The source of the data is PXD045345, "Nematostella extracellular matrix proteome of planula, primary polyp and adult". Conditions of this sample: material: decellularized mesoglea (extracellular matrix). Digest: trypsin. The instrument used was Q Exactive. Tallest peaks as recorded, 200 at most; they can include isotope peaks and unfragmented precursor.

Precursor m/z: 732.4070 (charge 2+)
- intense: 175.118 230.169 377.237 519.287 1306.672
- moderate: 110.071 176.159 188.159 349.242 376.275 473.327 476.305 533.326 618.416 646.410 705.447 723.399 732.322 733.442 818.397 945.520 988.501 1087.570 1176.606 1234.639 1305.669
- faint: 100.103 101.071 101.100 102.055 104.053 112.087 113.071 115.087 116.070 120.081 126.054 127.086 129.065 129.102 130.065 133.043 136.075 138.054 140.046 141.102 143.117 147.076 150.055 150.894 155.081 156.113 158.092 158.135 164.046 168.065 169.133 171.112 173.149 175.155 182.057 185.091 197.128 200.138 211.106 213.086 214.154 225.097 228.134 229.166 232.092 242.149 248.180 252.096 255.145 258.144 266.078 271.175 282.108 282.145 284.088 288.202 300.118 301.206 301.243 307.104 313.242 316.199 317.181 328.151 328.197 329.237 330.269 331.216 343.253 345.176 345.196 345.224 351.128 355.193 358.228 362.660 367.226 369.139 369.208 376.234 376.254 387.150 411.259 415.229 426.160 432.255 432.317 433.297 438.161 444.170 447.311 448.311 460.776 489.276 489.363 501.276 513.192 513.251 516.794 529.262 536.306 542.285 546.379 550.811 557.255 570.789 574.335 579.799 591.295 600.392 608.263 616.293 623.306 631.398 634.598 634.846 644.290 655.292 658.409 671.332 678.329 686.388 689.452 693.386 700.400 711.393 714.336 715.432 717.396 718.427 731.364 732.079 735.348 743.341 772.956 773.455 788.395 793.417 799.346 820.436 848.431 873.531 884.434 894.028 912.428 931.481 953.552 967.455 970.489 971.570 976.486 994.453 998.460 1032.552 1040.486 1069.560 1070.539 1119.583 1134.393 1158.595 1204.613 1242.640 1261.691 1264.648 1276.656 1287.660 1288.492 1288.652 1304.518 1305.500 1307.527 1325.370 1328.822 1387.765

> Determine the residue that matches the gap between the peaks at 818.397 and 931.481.
The peaks are 113.084 apart, matching leucine or isoleucine (L/I) with residue mass 113.084.

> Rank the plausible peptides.
[TMT6plex]-FVGISPDSSGIR (confidence 0.99)

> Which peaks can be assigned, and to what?
112.087: immonium R-NH3; 120.081: immonium F; 143.117: int. GI-CO; 158.092: y1-NH3; 171.112: int. GI; 175.118: y1; 185.091: int. SP; 213.086: int. PD; 230.169: tag ion; 232.092: int. SSG; 258.144: int. GIS; 271.175: y2-NH3; 282.108: int. SPD-H2O; 288.202: y2; 300.118: int. SPD; 328.197: y3-NH3; 345.176: int. SSGI; 345.224: y3; 349.242: a1; 355.193: int. GISP; 377.237: b1; 387.150: int. SPDS; 415.229: y4-NH3; 432.255: y4; 444.170: int. PDSSG; 448.311: a2; 476.305: b2; 501.276: y5-H2O; 519.287: y5; 533.326: b3; 557.255: int. PDSSGI; 618.416: a4; 646.410: b4; 714.336: y7-NH3; 715.432: b5-H2O; 723.399: precursor-H2O(2+); 818.397: y8; 931.481: y9; 945.520: b7; 970.489: y10-H2O; 988.501: y10; 1032.552: b8; 1069.560: y11-H2O; 1070.539: y11-NH3; 1087.570: y11; 1119.583: b9; 1158.595: b10-H2O; 1176.606: b10